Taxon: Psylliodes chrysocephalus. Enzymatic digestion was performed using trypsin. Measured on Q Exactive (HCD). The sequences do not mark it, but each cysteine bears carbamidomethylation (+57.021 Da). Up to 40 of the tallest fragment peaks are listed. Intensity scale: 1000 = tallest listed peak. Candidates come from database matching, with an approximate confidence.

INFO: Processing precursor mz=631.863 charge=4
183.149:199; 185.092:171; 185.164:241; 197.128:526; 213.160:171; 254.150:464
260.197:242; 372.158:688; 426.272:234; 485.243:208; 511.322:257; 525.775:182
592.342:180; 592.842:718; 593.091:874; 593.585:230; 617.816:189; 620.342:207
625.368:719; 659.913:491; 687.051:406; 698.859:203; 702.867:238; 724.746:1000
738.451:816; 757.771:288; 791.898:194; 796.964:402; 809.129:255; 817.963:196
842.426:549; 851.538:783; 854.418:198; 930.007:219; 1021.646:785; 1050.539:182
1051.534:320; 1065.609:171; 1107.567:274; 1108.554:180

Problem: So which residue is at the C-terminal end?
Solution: K = lysine.

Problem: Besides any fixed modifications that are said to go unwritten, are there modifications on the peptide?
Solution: None to report.

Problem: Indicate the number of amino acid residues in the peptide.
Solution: A total of 25 residues.

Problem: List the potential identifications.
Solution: VGPVLSISHGMGAPSIGILLHEVIK
Certainty: confident
Other candidates: none in contention

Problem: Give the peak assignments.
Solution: 260.197 = y2; 625.368 = y5; 738.451 = y6; 851.538 = y7; 426.272 = y7++; 1021.646 = y9; 511.322 = y9++; 659.913 = y12++; 817.963 = y16++; 930.007 = y18++; 620.342 = y18+++; 687.051 = y20+++; 724.746 = y21+++; 757.771 = y22+++; 592.842 = y23++++; 809.129 = y24+++; 254.150 = b3; 185.092 = PS internal; 185.164 = VL-CO internal; 197.128 = PV internal; 213.160 = VL internal; 593.091 = y23++++ 13C